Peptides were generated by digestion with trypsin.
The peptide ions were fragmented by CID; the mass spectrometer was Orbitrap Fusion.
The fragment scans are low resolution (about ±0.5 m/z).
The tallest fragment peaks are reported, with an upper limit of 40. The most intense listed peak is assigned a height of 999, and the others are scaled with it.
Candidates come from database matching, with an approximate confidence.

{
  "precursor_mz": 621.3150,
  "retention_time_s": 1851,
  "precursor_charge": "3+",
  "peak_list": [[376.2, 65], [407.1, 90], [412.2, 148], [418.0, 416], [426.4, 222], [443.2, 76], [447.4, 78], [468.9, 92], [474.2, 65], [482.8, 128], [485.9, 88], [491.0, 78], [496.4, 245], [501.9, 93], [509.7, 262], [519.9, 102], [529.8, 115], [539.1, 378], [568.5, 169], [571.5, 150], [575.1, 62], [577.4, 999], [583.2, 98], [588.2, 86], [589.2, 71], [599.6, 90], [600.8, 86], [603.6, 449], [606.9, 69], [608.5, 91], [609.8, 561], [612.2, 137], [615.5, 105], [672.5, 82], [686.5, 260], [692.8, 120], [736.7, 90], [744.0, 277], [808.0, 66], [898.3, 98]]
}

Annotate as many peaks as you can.
577.4 b13 3+; 539.1 b12 3+; 744.0 b11 2+; 686.5 b10 2+ or a4; 426.4 b5 2+; 568.5 b8 2+; 482.8 b6 2+; 615.5 precursor-H2O 3+; 898.3 y8; 491.0 y4; 808.0 b12 2+; 474.2 y4-NH3; 376.2 y3; 575.1 y10 2+

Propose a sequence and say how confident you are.
[TMT6plex]-NIK[Acetyl]SHLGNVHDQDN
How sure: 0.95

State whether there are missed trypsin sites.
No.

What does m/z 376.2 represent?
The identity of the m/z 376.2 peak is y3: the last 3 residues (QDN), charge 1+.

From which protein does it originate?
PEST proteolytic signal-containing nuclear protein (PCNP, Q8WW12), residues 165 to 178.

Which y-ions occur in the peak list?
y3, y4, y8 and y10.